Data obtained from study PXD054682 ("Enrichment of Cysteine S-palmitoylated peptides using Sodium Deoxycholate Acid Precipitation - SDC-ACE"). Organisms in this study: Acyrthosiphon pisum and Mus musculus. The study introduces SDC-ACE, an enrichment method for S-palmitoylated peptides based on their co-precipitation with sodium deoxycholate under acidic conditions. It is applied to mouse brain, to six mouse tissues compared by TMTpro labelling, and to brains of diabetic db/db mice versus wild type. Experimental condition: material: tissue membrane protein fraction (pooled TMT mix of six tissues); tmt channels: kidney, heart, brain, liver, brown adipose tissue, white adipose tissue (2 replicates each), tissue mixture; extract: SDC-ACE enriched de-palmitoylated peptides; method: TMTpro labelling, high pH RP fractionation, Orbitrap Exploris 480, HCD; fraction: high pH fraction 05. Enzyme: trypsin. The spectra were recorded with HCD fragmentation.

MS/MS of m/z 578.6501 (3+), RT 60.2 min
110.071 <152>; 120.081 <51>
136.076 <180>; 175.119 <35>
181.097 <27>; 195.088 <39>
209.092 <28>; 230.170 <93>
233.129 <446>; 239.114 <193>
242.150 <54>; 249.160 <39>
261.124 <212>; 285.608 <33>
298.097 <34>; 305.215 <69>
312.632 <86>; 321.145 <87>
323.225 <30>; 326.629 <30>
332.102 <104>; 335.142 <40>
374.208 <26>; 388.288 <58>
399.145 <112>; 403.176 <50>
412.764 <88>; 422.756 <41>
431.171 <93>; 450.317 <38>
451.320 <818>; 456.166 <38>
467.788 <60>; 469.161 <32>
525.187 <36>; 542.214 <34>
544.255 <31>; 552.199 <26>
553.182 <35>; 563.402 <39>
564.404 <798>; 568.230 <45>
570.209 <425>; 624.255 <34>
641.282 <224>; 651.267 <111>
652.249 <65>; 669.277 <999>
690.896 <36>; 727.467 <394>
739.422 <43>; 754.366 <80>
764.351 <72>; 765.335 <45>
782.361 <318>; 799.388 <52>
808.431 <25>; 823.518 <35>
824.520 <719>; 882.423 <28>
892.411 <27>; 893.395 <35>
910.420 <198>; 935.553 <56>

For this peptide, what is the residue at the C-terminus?
K, that is, lysine.

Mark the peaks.
y1: 451.320
y2: 564.404
y3: 727.467
y4: 824.520
y4 2+: 412.764
b2: 239.114
b3: 399.145
b4: 456.166
b5: 570.209
b5 2+: 285.608
b6: 669.277
b6 2+: 335.142
b7: 782.361
b8: 910.420
y5-NH3: 935.553
y11-NH3 2+: 808.431
b5-H2O: 552.199
b5-NH3: 553.182
b6-H2O: 651.267
b6-NH3: 652.249
b6-NH3 2+: 326.629
b7-H2O: 764.351
b7-NH3: 765.335
b8-H2O: 892.411
b8-NH3: 893.395
a5: 542.214
a6: 641.282
a7: 754.366
a8: 882.423
internal-PY-CO: 233.129
internal-LQ: 242.150
internal-PY: 261.124
internal-HC(+57.02): 298.097
internal-C(+57.02)GN: 332.102
internal-PYL: 374.208
internal-C(+57.02)GNV: 431.171
internal-HC(+57.02)GN: 469.161
imm. H: 110.071
imm. Y: 136.076
whole tag: 305.215

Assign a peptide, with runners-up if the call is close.
1. THC(+57.02)GNVLQPYLK(+304.21) (99%)

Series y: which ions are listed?
y1, y2, y3 and y4.

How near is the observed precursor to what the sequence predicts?
The theoretical m/z is 578.6491, which gives an error of +1.7 ppm.

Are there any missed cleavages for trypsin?
Zero.

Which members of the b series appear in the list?
b2, b3, b4, b5, b6, b7 and b8.